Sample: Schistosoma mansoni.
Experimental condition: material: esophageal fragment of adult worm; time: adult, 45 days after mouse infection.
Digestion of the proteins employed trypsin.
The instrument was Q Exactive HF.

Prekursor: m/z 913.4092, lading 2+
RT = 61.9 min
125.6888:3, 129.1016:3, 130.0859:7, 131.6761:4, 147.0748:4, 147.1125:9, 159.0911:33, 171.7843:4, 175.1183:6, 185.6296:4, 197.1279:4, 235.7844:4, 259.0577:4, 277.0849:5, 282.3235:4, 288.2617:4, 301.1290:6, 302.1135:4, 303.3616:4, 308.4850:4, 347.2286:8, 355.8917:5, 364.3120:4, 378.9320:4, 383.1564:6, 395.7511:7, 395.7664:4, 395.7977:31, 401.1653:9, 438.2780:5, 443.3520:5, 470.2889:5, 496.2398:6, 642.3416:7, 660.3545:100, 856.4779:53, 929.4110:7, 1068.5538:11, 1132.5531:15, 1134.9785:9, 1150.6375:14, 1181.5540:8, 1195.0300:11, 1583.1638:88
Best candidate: FDWNMM(ox)EPVPSESIK (good, 90%)
Mods: oxidation on M6
Theoretical neutral mass: 1824.8063 Da
Bond coverage: 5 of 14
Taxon: Schistosoma mansoni
Neutral mass: 1824.804 Da
Order taken from the database: F1-M5, M6-E7, P8-V9, P10-E12, S13-I14
Matched peaks:
- y1, 147.1125
- y3, 347.2286
- y6, 660.3545
- y8, 856.4779
- y10, 1132.5531
- y1-H2O, 129.1016
- y1-NH3, 130.0859
- y6-H2O, 642.3416
- y10-CH4SO, 1068.5538
- internal PV, 197.1279
- internal M(ox)E, 277.0849
- internal WN, 301.1290
- internal DW, 302.1135
- internal PSES, 401.1653
- immonium W, 159.0911